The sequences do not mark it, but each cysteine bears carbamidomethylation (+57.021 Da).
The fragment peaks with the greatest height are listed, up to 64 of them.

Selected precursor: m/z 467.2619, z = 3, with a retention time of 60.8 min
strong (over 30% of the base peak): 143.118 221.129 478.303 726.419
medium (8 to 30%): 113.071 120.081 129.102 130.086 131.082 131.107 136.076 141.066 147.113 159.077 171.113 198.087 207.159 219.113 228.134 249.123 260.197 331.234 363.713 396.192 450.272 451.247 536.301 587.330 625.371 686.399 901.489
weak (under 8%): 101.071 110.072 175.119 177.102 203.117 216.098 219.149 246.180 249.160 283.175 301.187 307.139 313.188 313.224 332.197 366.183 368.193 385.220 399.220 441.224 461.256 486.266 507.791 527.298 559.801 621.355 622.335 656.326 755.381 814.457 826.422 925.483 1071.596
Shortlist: {"GTGLGLSQVHGFVK": "99%"}
Mods: none
Formula: C63H102N18O18
Calculated monoisotopic mass: 1398.7619 Da
Precursor error: +1.4 ppm
Explained intensity: 38%
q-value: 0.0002
Peak labels:
147.113	y1
536.301	y10^2
120.081	immonium F
451.247	y8^2
901.489	y8
198.087	b3-H2O
131.082	a2
587.330	y5
129.102	y1-H2O
159.077	b2
130.086	y1-NH3
141.066	b2-H2O
686.399	y6
450.272	y4
228.134	internal GLG
216.098	b3
1071.596	y10
110.072	immonium H
621.355	y12^2
507.791	y9^2
101.071	immonium Q
814.457	y7
246.180	y2
461.256	prec-H2O^3
441.224	internal VHGF
368.193	b5-H2O
399.220	y7-NH3^2
527.298	y10-H2O^2

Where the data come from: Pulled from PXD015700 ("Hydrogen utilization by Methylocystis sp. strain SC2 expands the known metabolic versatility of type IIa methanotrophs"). The origin of the sample is Methylocystis hydrogenophila. Proteolysis was carried out with trypsin. Tandem mass spectra were obtained on Q Exactive.